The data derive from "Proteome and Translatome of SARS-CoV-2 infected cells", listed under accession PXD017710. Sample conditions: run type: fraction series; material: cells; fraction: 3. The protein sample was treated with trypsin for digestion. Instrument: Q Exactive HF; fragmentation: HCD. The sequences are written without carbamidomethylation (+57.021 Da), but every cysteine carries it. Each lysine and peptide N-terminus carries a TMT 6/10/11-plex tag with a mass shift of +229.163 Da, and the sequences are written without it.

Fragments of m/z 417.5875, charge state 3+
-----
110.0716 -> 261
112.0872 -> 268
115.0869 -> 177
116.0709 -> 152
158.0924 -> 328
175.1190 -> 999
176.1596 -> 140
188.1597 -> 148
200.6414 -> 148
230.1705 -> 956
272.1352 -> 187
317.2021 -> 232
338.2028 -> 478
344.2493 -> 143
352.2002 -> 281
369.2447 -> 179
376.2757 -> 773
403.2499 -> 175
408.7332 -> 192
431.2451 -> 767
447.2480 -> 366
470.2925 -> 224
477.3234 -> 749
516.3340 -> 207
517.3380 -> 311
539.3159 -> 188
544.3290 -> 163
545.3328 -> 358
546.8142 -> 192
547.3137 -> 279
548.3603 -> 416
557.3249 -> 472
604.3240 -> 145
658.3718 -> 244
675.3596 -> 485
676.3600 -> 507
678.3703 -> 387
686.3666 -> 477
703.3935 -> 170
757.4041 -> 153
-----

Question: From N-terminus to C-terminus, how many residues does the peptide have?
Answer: 7 residues.

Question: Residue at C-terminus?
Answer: It is lysine (K).

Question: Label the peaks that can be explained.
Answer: 376.2757 y1 +K | 477.3234 y2 +T | 548.3603 y3 +A | 703.3935 b4 | 352.2002 b4++ | 470.2925 b2-NH3 | 557.3249 b3-NH3 | 686.3666 b4-NH3 | 757.4041 b5-NH3 | 112.0872 imm. R-NH3 | 230.1705 cleaved tag

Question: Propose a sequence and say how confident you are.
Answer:
1. RTSEATK (prob. 0.99)

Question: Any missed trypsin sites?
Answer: Total missed: 1 (after R1).

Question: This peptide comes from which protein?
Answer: Coatomer subunit delta (ARCN1, P48444), residues 257 to 263.